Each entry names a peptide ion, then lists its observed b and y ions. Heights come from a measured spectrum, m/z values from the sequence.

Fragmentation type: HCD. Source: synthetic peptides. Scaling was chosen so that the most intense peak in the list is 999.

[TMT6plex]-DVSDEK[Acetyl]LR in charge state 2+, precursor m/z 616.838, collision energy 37
[175.119,999] [y1]
[288.203,70] [y2]
[345.197,509] [b1]
[444.266,140] [b2]
[458.309,160] [y3]
[531.298,60] [b3]
[587.351,370] [y4]
[646.325,310] [b4]
[702.378,10] [y5]
[775.367,110] [b5]
[789.410,30] [y6]
[888.479,70] [y7]
[945.473,40] [b6]

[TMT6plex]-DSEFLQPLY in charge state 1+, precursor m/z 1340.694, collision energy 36
[295.165,20] [y2]
[345.197,160] [b1]
[392.218,20] [y3]
[432.229,140] [b2]
[561.272,869] [b3]
[708.340,999] [b4]
[821.424,450] [b5]
[949.483,260] [b6]

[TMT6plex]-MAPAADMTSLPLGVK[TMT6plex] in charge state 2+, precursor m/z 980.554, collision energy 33
[361.211,569] [b1]
[376.276,599] [y1]
[432.248,899] [b2]
[475.344,90] [y2]
[529.301,20] [b3]
[532.366,350] [y3]
[600.338,100] [b4]
[645.450,30] [y4]
[671.375,90] [b5]
[742.502,999] [y5]
[764.934,20] [y13++]
[786.402,310] [b6]
[855.586,80] [y6]
[917.442,60] [b7]
[942.619,90] [y7]
[1018.490,60] [b8]
[1043.666,60] [y8]
[1105.522,70] [b9]
[1174.707,80] [y9]
[1218.606,60] [b10]
[1289.734,20] [y10]
[1528.861,30] [y13]

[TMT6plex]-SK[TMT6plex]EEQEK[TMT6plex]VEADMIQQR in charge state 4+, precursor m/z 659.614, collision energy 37
[175.119,315] [y1]
[303.178,53] [y2]
[317.202,26] [b1]
[337.734,53] [b2++]
[402.255,131] [b3++]
[431.236,53] [y3]
[466.776,158] [b4++]
[516.306,105] [b7+++]
[530.806,79] [b5++]
[544.320,79] [y4]
[549.329,131] [b8+++]
[592.343,263] [b9+++]
[595.327,131] [b6++]
[616.022,105] [b10+++]
[654.365,999] [b11+++]
[675.361,421] [y5]
[698.045,289] [b12+++]
[723.900,105] [y10++]
[735.740,184] [b13+++]
[773.751,53] [y15+++]
[778.426,105] [b14+++]
[788.422,105] [y11++]
[790.388,53] [y6]
[821.112,237] [b15+++]
[852.451,79] [y12++]
[861.425,184] [y7]
[916.972,79] [y13++]
[981.043,158] [b11++]
[990.467,210] [y8]
[1046.564,131] [b12++]
[1089.536,131] [y9]

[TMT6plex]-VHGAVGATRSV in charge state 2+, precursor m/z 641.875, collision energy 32
[329.239,999] [b1]
[375.727,160] [b6++]
[411.245,70] [b7++]
[462.267,60] [y4]
[466.298,350] [b2]
[477.759,270] [y10++]
[523.319,60] [b3]
[539.820,390] [b9++]
[583.336,150] [b10++]
[590.326,160] [y6]
[594.356,150] [b4]
[689.394,110] [y7]
[693.424,190] [b5]
[760.431,80] [y8]
[817.453,549] [y9]
[821.483,100] [b7]
[954.512,859] [y10]

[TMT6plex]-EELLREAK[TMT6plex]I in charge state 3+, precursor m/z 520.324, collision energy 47
[132.102,30] [y1]
[359.213,340] [b1]
[423.274,30] [y5++]
[435.766,90] [b5++]
[479.816,50] [y6++]
[488.255,999] [b2]
[489.360,210] [y2]
[500.287,50] [b6++]
[535.806,20] [b7++]
[536.358,70] [y7++]
[560.397,220] [y3]
[600.879,70] [y8++]
[601.339,629] [b3]
[689.440,230] [y4]
[714.424,180] [b4]
[1070.604,30] [b7]

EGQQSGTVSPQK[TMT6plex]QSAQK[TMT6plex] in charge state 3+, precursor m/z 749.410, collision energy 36
[315.130,75] [b3]
[376.276,125] [y1]
[504.334,100] [y2]
[574.364,75] [y6++]
[575.371,125] [y3]
[662.403,175] [y4]
[686.919,899] [y8++]
[730.435,999] [y9++]
[779.969,375] [y10++]
[790.462,100] [y5]
[830.493,150] [y11++]
[859.004,524] [y12++]
[902.520,849] [y13++]
[966.549,175] [y14++]